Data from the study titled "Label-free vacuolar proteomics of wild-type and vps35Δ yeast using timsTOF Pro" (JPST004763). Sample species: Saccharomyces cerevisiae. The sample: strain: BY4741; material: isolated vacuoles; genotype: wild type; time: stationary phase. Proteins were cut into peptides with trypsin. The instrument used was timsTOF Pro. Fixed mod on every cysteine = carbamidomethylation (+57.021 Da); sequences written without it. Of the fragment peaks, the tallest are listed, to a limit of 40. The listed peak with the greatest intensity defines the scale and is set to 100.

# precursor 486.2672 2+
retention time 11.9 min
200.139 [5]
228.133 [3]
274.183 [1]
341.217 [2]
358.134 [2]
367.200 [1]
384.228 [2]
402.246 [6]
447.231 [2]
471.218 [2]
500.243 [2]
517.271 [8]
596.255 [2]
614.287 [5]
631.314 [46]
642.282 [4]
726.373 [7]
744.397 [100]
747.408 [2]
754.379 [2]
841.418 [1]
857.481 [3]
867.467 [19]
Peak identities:
| m/z | ion |
|---|---|
| 200.139 | a2+ |
| 228.133 | b2+ |
| 274.183 | y2+ |
| 341.217 | b3+ |
| 358.134 | int NDQ |
| 402.246 | y3+ |
| 471.218 | int LNDQ |
| 500.243 | y4-NH3+ |
| 517.271 | y4+ |
| 614.287 | y5-NH3+ |
| 631.314 | y5+ |
| 744.397 | y6+ |
| 857.481 | y7+ |
Interpretation: NILNDQVR
Estimated confidence: confident, 99%
Chemical formula: C40H70N14O14
Matched intensity: 82%
Source protein: Phosphatidylinositol 3-kinase VPS34 (VPS34, P22543)
Organism: Saccharomyces cerevisiae
Precursor neutral mass: 970.520 Da
Order not shown by the fragments: V7-R8